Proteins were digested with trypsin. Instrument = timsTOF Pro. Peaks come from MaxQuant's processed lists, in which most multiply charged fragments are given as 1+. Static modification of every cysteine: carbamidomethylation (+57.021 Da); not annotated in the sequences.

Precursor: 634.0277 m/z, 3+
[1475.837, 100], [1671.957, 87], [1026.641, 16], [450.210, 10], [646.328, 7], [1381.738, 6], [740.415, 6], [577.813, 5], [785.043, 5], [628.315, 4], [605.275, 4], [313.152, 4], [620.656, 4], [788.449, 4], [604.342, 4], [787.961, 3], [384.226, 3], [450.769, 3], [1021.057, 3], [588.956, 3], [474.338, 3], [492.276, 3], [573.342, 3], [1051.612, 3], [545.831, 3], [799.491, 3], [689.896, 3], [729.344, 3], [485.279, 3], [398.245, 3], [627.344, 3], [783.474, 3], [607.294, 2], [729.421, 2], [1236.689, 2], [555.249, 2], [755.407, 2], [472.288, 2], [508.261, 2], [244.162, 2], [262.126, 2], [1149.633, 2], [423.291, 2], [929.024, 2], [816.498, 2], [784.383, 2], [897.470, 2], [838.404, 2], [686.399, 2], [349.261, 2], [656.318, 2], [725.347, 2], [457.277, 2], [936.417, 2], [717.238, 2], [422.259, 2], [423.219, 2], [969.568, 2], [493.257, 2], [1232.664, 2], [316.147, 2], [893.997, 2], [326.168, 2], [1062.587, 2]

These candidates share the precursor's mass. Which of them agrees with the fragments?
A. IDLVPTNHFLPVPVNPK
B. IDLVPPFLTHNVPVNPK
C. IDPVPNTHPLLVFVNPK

The answer is C, IDPVPNTHPLLVFVNPK. Series b and y, matched ions: 4 for A, 5 for B and 11 for C.

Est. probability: 0.99
Peaks accounted for: {"y2": 244.162, "internal-PNT": 313.152, "b3": 326.168, "internal-PNTH": 450.210, "y4": 457.277, "y5": 604.342, "internal-PVPNTH": 646.328, "y12++": 689.896, "y13-H2O++": 729.421, "y14++": 787.961, "y7": 816.498, "y16++": 893.997, "y9": 1026.641, "y13": 1475.837, "y15": 1671.957}